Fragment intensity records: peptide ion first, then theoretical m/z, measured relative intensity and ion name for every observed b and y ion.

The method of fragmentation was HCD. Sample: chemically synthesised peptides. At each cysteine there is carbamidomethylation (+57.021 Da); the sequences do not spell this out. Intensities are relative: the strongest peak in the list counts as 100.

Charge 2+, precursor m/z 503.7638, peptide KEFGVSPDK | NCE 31
147.113	31	y1
258.145	10	b2
262.140	13	y2
359.193	66	y3
405.213	11	b3
446.225	46	y4
545.293	7	y5
561.303	14	b5
602.314	32	y6
648.335	15	b6
749.383	100	y7
860.415	27	b8
878.425	79	y8

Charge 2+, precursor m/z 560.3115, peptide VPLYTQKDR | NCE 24
175.119	5	y1
197.128	5	b2
462.251	5	y7++
510.777	100	y8++
647.347	11	y5
810.410	16	y6
923.495	16	y7

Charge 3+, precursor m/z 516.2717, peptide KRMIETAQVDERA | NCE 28
246.156	5	y2
265.168	2	b4++
285.203	2	b2
295.151	11	y5++
329.689	9	b5++
359.180	14	y6++
375.199	53	y3
380.213	18	b6++
394.698	6	y7++
415.731	43	b7++
445.222	2	y8++
479.761	57	b8++
490.226	84	y4
529.295	18	b9++
586.808	20	b10++
589.294	100	y5
658.370	21	b5
709.856	2	y12++
717.353	65	y6
759.418	11	b6
788.390	15	y7
830.455	25	b7
889.437	6	y8
958.514	11	b8

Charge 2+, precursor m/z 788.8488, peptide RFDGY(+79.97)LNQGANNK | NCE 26
147.113	18	y1
261.156	30	y2
304.177	27	b2
375.199	33	y3
419.204	100	b3
446.236	15	y4
503.257	38	y5
566.235	15	b9++
631.316	8	y6
715.796	7	b12++
719.255	17	b5
745.359	17	y7
832.339	32	b6
946.382	37	b7
1074.440	62	b8
1131.462	21	b9
1158.494	75	y10
1202.499	52	b10
1273.521	18	y11
1316.542	28	b11
1430.585	21	b12

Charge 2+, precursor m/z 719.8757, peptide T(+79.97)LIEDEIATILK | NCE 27
147.113	17	y1
260.197	10	y2
295.105	10	b2
373.281	6	y3
408.189	13	b3
474.329	12	y4
545.366	16	y5
572.827	12	y10++
658.450	12	y6
787.492	12	y7
902.519	41	y8
1031.562	100	y9
1144.646	42	y10
1257.730	19	y11

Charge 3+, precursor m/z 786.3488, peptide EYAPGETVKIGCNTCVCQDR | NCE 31
175.119	33	y1
290.146	9	y2
293.113	84	b2
364.150	16	b3
418.204	12	y3
578.235	42	y4
677.304	30	y5
755.832	33	y12++
805.366	12	y13++
837.334	37	y6
855.890	21	y14++
920.411	16	y15++
938.382	21	y7
948.922	47	y16++
997.448	100	y17++
1032.967	16	y18++
1034.450	14	b18++
1052.425	12	y8
1212.455	2	y9
1269.477	44	y10
1382.561	21	y11
1510.656	5	y12

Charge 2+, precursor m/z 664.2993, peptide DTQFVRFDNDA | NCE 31
205.082	17	y2
217.082	25	b2
319.125	4	y3
345.140	30	b3
492.209	19	b4
737.321	52	y6
747.378	32	b6
836.390	59	y7
983.458	100	y8
1009.474	20	b8
1111.517	29	y9
1123.517	13	b9
1238.544	6	b10

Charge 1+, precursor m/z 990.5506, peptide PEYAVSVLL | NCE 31
227.103	48	b2
245.186	3	y2
390.166	66	b3
461.203	100	b4
560.271	45	b5
647.304	30	b6
746.372	5	b7

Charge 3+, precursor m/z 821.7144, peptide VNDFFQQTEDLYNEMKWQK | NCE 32
147.113	22	y1
214.119	51	b2
275.171	18	y2
329.146	100	b3
461.251	43	y3
476.214	7	b4
563.771	5	y8++
589.346	21	y4
620.313	6	y9++
720.386	22	y5
742.348	6	y11++
792.872	25	y12++
856.901	23	y13++
920.930	22	y14++
963.472	27	y7
994.465	36	y15++
1067.999	17	y16++
1125.512	20	y17++
1126.535	49	y8
1182.534	16	y18++
1239.619	18	y9
1354.646	11	y10
1483.689	4	y11

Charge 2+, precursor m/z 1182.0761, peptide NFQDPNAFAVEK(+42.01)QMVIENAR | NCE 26
175.119	15	y1
246.156	4	y2
262.119	24	b2
360.199	22	y3
390.177	19	b3
489.242	63	y4
505.204	25	b4
602.326	61	y5
701.394	31	y6
787.337	29	b7
832.435	29	y7
929.978	79	y16++
934.405	26	b8
960.493	41	y8
987.491	5	y17++
1005.442	15	b9
1051.520	5	y18++
1104.511	16	b10
1130.599	43	y9
1233.553	6	b11
1259.641	100	y10
1358.710	55	y11
1429.747	90	y12
1576.815	51	y13
1647.852	20	y14
1761.827	14	b15
1858.948	35	y16
1973.975	5	y17

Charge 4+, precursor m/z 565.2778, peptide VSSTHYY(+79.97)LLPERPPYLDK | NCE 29
147.113	10	y1
187.108	7	b2
262.140	7	y2
372.201	8	y9+++
444.751	2	y7++
557.798	67	y9++
614.340	11	y10++
628.641	17	y14+++
662.324	8	y15+++
691.334	35	y16+++
720.345	100	y17+++
732.393	6	y6
873.929	6	y13++
918.339	6	b7
942.440	11	b15++
1031.423	14	b8
1114.589	10	y9